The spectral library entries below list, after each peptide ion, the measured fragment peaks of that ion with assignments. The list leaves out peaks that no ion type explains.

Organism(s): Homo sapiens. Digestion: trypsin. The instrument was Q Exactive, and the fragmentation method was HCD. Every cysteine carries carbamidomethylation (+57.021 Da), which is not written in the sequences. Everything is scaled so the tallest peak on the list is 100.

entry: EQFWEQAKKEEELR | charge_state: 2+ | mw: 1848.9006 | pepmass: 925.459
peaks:
Peak: 159.092 / 38 "imm(W)"
Peak: 175.119 / 47 "y1"
Peak: 240.098 / 60 "b2-H2O"
Peak: 241.082 / 23 "b2-NH3"
Peak: 258.109 / 97 "b2"
Peak: 258.145 / 19 "int. KE"
Peak: 288.203 / 54 "y2"
Peak: 334.154 / 19 "int. FW"
Peak: 387.166 / 27 "b3-H2O"
Peak: 405.177 / 43 "b3"
Peak: 417.248 / 21 "y3"
Peak: 546.292 / 26 "y4"
Peak: 573.242 / 24 "b4-H2O"
Peak: 675.331 / 37 "y5"
Peak: 723.380 / 31 "y11^2+"
Peak: 796.909 / 35 "y12^2+"
Peak: 803.427 / 67 "y6"
Peak: 916.456 / 38 "prec-H2O^2+"
Peak: 931.521 / 64 "y7"
Peak: 1002.560 / 83 "y8"
Peak: 1113.596 / 36 "y9-NH3"
Peak: 1130.622 / 62 "y9"
Peak: 1242.629 / 15 "y10-NH3"
Peak: 1259.663 / 100 "y10"
Peak: 1445.738 / 55 "y11"
Peak: 1592.808 / 35 "y12"
Estimated probability: 99%